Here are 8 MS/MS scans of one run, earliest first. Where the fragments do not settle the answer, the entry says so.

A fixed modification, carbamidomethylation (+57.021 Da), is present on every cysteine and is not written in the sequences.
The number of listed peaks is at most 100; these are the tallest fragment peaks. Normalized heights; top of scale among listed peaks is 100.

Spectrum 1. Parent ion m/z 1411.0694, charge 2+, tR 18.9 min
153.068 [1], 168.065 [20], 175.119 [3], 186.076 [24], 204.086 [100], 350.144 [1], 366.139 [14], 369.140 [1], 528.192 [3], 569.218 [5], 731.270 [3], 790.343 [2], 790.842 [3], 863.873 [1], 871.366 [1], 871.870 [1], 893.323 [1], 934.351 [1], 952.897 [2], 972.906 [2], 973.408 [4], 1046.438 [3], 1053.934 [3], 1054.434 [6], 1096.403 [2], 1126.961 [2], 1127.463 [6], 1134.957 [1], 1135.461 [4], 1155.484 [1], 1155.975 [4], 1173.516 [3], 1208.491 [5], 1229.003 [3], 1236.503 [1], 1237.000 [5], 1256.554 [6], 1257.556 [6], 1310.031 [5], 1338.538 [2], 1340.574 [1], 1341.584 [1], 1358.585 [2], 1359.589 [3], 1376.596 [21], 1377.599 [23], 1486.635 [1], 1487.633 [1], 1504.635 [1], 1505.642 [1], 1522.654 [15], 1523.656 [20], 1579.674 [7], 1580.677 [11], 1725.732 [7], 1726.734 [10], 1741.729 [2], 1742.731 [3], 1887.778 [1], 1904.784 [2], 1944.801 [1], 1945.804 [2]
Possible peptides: unknown
Neutral mass: 2820.124 Da

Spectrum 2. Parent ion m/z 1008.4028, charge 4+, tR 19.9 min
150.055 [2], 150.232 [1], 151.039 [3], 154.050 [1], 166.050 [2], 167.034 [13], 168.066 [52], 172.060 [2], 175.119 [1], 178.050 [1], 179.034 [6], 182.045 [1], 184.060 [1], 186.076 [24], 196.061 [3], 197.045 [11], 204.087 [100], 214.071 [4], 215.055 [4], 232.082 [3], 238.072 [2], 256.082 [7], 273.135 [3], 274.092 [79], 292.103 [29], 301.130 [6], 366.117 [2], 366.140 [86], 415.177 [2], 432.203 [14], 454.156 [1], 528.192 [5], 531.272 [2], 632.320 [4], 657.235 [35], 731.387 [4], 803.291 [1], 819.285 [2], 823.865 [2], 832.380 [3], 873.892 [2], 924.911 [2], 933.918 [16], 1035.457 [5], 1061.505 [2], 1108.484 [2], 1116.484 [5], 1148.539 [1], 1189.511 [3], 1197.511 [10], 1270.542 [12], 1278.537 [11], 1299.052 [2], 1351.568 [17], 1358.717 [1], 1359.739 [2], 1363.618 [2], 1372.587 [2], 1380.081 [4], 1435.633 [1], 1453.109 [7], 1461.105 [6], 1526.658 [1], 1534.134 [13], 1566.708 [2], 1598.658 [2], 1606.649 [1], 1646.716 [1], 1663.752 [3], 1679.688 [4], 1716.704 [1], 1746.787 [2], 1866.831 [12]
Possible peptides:
1) HYTNSSQDVTVPCR, glycosylated (about 2367 Da of glycan, composition uncertain): good, 90%
Neutral mass: 4029.582 Da
Peaks accounted for: 168.066 = HexNAc-2H2O; 175.119 = y1; 186.076 = HexNAc-H2O; 204.087 = HexNAc; 273.135 = a2; 274.092 = NeuAc-H2O; 292.103 = NeuAc; 301.130 = b2; 366.140 = HexHexNAc; 415.177 = y3-NH3; 432.203 = y3; 528.192 = Hex2HexNAc; 531.272 = y4; 632.320 = y5; 657.235 = HexHexNAcNeuAc; 731.387 = y6; 832.380 = Y0++; 933.918 = Y1++; 1035.457 = Y2++; 1061.505 = y9; 1116.484 = Y3++; 1148.539 = y10; 1197.511 = Y4++; 1278.537 = Y5++; 1363.618 = y12; 1663.752 = Y0; 1866.831 = Y1

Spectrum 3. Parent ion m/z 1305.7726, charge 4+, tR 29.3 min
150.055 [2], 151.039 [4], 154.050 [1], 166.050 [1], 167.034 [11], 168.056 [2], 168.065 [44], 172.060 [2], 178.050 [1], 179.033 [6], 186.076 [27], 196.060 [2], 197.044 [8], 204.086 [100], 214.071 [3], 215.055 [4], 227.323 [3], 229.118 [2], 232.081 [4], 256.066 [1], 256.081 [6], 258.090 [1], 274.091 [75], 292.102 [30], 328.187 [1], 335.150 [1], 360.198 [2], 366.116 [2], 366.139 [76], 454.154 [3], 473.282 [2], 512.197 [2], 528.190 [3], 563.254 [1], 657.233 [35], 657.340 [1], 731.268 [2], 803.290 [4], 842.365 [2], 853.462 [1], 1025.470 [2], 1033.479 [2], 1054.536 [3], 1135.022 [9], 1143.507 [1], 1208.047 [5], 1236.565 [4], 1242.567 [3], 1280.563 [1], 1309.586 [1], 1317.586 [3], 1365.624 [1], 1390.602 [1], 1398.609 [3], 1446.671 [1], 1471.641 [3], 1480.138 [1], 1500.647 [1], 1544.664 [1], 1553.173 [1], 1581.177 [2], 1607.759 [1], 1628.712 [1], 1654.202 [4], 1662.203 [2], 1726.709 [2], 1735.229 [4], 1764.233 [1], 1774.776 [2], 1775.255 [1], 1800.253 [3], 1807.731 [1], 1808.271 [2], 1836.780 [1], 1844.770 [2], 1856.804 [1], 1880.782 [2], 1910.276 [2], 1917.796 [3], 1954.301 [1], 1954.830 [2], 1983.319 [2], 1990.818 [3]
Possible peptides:
1) DIVEYYNDSNGSHVLQGR with an N-glycan of about 3153 Da, composition not settled, taking the precursor as the M+1 isotope peak: good, 90%
Neutral mass: 5219.061 Da
Peaks accounted for: 168.065 = HexNAc-2H2O; 186.076 = HexNAc-H2O; 204.086 = HexNAc; 229.118 = b2; 274.091 = NeuAc-H2O; 292.102 = NeuAc; 328.187 = b3; 360.198 = y3; 366.139 = HexHexNAc; 473.282 = y4; 512.197 = HexHexNAcFuc; 528.190 = Hex2HexNAc; 657.233 = HexHexNAcNeuAc; 853.462 = y8; 1033.479 = Y0++; 1054.536 = y10; 1135.022 = Y1++; 1208.047 = Y1+Fuc++; 1236.565 = Y2++; 1309.586 = Y2+Fuc++; 1317.586 = Y3++; 1398.609 = Y4++; 1446.671 = y13

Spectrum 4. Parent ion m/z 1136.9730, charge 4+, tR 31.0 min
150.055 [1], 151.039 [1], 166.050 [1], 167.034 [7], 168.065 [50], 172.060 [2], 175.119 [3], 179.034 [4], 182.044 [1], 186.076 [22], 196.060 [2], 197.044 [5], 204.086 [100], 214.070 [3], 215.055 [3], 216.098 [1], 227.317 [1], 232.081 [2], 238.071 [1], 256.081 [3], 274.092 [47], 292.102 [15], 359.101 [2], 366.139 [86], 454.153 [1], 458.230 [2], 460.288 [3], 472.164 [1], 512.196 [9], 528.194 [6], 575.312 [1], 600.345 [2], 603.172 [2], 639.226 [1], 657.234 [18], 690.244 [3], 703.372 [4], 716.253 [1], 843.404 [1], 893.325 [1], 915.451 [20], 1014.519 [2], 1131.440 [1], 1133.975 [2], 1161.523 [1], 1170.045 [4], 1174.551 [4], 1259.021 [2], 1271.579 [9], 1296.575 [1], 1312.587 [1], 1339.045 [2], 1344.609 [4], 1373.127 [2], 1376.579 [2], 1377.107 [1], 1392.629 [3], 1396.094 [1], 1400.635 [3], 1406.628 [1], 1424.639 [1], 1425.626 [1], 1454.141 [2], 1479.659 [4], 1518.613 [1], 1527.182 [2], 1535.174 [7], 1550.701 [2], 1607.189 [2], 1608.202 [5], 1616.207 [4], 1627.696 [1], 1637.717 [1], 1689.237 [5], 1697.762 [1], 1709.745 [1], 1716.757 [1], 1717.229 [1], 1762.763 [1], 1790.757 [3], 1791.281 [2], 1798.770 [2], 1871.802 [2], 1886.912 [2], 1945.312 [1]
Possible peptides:
1) GLTFQQNASSMCVPDQDTAIR plus an N-glycan near 2206 Da; its composition is open: good, 90%
Neutral mass: 4543.863 Da
Peaks accounted for: 168.065 = HexNAc-2H2O; 175.119 = y1; 186.076 = HexNAc-H2O; 204.086 = HexNAc; 274.092 = NeuAc-H2O; 292.102 = NeuAc; 366.139 = HexHexNAc; 458.230 = y8++; 460.288 = y4; 512.196 = HexHexNAcFuc; 528.194 = Hex2HexNAc; 575.312 = y5; 657.234 = HexHexNAcNeuAc; 703.372 = y6; 843.404 = b8-NH3; 915.451 = y8; 1014.519 = y9; 1170.045 = Y0++; 1174.551 = y10; 1271.579 = Y1++; 1344.609 = Y1+Fuc++; 1373.127 = Y2++; 1392.629 = y12; 1406.628 = b13-H2O; 1424.639 = b13; 1454.141 = Y3++; 1479.659 = y13; 1535.174 = Y4++; 1550.701 = y14; 1616.207 = Y5++

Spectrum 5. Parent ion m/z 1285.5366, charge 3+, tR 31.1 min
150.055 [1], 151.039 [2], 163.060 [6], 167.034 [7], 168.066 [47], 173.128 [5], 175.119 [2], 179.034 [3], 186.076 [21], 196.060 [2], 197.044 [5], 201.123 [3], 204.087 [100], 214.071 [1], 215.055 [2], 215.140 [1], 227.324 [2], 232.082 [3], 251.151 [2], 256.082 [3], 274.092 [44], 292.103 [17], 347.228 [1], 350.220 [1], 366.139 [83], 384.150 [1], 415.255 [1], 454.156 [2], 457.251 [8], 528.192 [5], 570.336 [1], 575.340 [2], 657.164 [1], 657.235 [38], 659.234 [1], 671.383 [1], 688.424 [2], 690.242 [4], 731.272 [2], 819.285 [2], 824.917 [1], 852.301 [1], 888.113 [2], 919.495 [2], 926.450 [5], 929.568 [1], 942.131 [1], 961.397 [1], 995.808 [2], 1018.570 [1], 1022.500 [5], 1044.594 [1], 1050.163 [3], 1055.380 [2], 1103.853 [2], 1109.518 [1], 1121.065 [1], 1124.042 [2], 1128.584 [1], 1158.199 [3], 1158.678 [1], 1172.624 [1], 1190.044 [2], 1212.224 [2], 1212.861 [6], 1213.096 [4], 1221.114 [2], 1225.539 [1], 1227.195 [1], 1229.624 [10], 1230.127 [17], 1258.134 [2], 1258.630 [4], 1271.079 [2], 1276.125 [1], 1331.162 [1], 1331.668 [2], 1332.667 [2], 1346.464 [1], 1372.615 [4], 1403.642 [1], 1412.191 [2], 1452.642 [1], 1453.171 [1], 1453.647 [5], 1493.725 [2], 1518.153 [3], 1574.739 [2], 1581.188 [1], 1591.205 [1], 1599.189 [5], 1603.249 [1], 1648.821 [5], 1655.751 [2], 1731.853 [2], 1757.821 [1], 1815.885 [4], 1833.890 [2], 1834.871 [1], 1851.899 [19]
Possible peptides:
1) N[+2204.7724]TTCQDLQIEVTVK via the M+1 peak: good, 90%
Neutral mass: 3853.588 Da (M+1 peak) | Residues the ladder does not order: N1-Q5, L7-Q8, E10-V11, V13-K14
Peaks accounted for: 168.066 = HexNAc-2H2O; 173.128 = internal-VT-CO; 186.076 = HexNAc-H2O; 201.123 = internal-VT; 204.087 = HexNAc; 215.140 = y4-NH3++; 274.092 = NeuAc-H2O; 292.103 = NeuAc; 347.228 = y3; 366.139 = HexHexNAc; 528.192 = Hex2HexNAc; 575.340 = y5; 657.235 = HexHexNAcNeuAc; 688.424 = y6; 824.917 = Y0++; 926.450 = Y1++; 929.568 = y8; 961.397 = b8; 1044.594 = y9; 1190.044 = Y4++; 1271.079 = Y5++; 1403.642 = b12; 1648.821 = Y0; 1851.899 = Y1

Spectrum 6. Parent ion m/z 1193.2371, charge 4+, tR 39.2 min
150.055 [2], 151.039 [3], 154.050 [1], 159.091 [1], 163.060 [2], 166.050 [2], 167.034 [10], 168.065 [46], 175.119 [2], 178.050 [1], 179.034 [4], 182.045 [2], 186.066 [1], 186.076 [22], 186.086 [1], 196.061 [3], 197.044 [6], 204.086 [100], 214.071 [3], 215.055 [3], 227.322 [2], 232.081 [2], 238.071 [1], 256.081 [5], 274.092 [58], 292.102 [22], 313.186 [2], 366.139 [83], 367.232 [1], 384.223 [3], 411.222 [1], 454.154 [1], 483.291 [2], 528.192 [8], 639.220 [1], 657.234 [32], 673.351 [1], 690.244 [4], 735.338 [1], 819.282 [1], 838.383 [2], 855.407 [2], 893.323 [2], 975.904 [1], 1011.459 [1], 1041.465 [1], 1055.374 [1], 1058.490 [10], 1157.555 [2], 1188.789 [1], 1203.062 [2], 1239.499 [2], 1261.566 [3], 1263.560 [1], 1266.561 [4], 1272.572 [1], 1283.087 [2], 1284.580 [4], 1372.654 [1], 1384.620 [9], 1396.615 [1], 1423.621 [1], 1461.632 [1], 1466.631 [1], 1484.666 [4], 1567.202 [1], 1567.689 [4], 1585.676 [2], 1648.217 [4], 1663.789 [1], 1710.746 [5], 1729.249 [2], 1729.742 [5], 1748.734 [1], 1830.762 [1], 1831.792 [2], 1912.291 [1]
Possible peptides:
1) ALQAVYSM[+15.9949]MSWPDDVPPEGWN[+2204.7724]R: good, 90%
Neutral mass: 4768.919 Da | Residues the ladder does not order: A1-Q3, Y6-M9, S10-W11, P12-V15, P16-N21
Peaks accounted for: 159.091 = imm. W; 168.065 = HexNAc-2H2O; 175.119 = y1; 186.076 = HexNAc-H2O; 204.086 = HexNAc; 274.092 = NeuAc-H2O; 292.102 = NeuAc; 313.186 = b3; 366.139 = HexHexNAc; 384.223 = b4; 483.291 = b5; 528.192 = Hex2HexNAc; 657.234 = HexHexNAcNeuAc; 838.383 = y7-NH3; 855.407 = y7; 1011.459 = b9; 1263.560 = y11-H2O; 1266.561 = b11-H2O; 1283.087 = Y0++; 1284.580 = b11; 1384.620 = Y1++; 1648.217 = Y4++; 1710.746 = b15; 1729.249 = Y5++; 1729.742 = Y5++ 13C

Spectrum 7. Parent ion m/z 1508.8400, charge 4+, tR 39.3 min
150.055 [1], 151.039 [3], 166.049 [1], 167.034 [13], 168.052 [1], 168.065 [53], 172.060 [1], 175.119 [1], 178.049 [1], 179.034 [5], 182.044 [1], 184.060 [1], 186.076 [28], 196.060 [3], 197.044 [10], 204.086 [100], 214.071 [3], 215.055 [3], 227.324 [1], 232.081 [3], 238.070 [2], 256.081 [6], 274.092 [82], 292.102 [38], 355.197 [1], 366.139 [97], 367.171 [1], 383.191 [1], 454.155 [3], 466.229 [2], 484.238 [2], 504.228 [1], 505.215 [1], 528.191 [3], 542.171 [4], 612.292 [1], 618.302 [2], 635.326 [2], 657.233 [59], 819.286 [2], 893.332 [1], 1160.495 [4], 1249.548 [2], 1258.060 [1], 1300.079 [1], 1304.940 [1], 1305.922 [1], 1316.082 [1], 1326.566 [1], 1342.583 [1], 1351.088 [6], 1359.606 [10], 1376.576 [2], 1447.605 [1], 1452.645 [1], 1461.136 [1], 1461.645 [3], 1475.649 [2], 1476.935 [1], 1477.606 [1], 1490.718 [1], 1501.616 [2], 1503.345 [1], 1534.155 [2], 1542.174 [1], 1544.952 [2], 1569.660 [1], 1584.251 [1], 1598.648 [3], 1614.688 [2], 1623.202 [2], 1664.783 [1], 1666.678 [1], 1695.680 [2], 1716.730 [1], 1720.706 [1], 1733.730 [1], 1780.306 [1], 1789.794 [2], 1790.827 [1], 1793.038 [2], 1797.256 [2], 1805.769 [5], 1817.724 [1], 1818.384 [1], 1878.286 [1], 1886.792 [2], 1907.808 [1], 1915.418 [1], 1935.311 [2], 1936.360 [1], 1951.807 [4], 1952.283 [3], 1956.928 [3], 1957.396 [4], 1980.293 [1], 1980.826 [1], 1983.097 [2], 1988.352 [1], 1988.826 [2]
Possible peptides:
1) QQQHLFGSNVTDCSGNFCLFR plus an N-glycan of composition HexNAc6Hex7NeuAc4 (+3517.228 Da), site not determined: good, 90%
Neutral mass: 6031.331 Da
Peaks accounted for: 168.065 = HexNAc-2H2O; 175.119 = y1; 186.076 = HexNAc-H2O; 204.086 = HexNAc; 274.092 = NeuAc-H2O; 292.102 = NeuAc; 366.139 = HexHexNAc; 367.171 = b3-H2O; 383.191 = b6-NH3++; 504.228 = b4-H2O; 505.215 = b4-NH3; 528.191 = Hex2HexNAc; 612.292 = b11-NH3++; 618.302 = b5-NH3; 635.326 = b5; 657.233 = HexHexNAcNeuAc; 1160.495 = y9; 1258.060 = Y0++; 1359.606 = Y1++; 1376.576 = y11; 1461.136 = Y2++; 1461.645 = Y2++ 13C; 1475.649 = y12; 1542.174 = Y3++; 1623.202 = Y4++; 1716.730 = y15-NH3; 1733.730 = y15

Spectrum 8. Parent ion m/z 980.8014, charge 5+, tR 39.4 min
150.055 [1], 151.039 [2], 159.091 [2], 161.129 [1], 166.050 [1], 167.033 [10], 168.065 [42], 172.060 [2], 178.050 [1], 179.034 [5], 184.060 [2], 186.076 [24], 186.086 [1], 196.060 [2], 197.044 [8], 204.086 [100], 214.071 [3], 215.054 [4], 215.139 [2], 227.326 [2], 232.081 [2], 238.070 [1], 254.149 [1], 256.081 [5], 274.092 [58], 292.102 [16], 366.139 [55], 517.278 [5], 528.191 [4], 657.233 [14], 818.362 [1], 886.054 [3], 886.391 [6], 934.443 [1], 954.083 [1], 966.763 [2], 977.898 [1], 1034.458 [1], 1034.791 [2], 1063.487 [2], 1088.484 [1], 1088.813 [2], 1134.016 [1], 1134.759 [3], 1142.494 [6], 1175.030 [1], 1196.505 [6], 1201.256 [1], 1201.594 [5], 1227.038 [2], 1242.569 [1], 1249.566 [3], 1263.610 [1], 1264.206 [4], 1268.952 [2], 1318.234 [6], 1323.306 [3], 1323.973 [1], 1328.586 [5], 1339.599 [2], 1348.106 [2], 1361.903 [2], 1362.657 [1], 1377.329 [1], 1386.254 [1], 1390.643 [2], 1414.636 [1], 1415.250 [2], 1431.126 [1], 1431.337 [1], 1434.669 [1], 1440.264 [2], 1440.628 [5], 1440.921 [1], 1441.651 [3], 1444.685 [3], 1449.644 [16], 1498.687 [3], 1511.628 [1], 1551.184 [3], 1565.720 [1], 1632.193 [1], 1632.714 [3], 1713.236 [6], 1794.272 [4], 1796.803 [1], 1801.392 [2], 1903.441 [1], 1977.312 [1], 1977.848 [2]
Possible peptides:
1) ELPGVCN[+2204.7724]ETMMALWEECKPCLK: good, 90%
Neutral mass: 4898.971 Da | Residues the ladder does not order: E1-L2, P3-E8, T9-A12, E16-K18, P19-K22
Peaks accounted for: 159.091 = imm. W; 168.065 = HexNAc-2H2O; 186.076 = HexNAc-H2O; 204.086 = HexNAc; 215.139 = a2; 254.149 = internal-PGV; 274.092 = NeuAc-H2O; 292.102 = NeuAc; 366.139 = HexHexNAc; 517.278 = y4; 528.191 = Hex2HexNAc; 657.233 = HexHexNAcNeuAc; 818.362 = y20+++; 934.443 = y7; 966.763 = Y1+++; 1034.458 = Y2+++; 1034.791 = Y2+++ 13C; 1063.487 = y8; 1142.494 = Y4+++; 1196.505 = Y5+++; 1227.038 = y20++; 1249.566 = y9; 1348.106 = Y0++; 1362.657 = y10; 1449.644 = Y1++; 1551.184 = Y2++; 1632.193 = Y3++; 1632.714 = b14; 1713.236 = Y4++; 1794.272 = Y5++; 1796.803 = y14

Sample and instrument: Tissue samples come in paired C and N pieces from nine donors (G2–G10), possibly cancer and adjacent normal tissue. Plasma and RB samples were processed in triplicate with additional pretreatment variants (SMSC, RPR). The sample: material: plasma. The digesting enzyme was trypsin. The peptide ions were fragmented by HCD.